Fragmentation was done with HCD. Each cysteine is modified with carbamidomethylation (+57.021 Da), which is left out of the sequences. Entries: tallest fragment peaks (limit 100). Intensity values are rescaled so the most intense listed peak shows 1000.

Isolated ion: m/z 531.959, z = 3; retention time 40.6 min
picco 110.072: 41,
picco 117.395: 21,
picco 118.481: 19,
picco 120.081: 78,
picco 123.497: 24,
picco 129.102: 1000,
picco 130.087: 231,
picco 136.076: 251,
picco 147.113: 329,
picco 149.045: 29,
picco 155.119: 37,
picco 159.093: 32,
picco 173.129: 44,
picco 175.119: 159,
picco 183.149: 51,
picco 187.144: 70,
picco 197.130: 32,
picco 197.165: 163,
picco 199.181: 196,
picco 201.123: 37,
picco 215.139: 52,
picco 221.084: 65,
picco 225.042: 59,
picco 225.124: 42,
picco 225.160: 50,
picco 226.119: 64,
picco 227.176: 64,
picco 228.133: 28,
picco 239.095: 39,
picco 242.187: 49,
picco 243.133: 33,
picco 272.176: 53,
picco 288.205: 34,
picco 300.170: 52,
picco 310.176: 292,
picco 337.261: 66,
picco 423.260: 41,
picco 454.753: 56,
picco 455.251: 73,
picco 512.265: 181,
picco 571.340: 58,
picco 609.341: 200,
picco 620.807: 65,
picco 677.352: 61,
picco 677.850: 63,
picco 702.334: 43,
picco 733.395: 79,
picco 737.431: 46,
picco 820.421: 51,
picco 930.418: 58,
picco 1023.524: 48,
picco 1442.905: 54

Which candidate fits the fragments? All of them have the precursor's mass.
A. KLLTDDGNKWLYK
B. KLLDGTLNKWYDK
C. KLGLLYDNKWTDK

The answer is KLLTDDGNKWLYK, option A.

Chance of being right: 99%
Fragment ions: 147.113 = y1 | 310.176 = y2 | 423.260 = y3 | 609.341 = y4 | 737.431 = y5 | 454.753 = y7^2 | 1023.524 = y8 | 512.265 = y8^2 | 733.395 = y12^2 | 242.187 = b2 | 571.340 = b5 | 129.102 = y1-H2O | 130.087 = y1-NH3 | 225.160 = b2-NH3 | 337.261 = b3-H2O | 136.076 = immonium Y | 159.093 = immonium W